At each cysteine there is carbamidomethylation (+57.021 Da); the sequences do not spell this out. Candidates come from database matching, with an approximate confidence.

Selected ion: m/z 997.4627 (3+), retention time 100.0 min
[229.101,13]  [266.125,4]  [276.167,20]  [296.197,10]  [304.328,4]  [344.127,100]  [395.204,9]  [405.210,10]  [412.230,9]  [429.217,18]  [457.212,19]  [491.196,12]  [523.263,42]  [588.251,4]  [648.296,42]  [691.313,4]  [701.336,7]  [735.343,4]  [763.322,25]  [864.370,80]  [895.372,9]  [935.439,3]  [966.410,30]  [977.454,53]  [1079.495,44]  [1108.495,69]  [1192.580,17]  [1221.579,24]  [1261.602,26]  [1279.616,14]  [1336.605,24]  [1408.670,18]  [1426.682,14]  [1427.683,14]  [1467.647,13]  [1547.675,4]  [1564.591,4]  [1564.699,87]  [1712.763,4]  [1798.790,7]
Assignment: unknown
Observed mass: 2989.366 Da

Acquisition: The digesting enzyme was trypsin. Instrument | Q Exactive.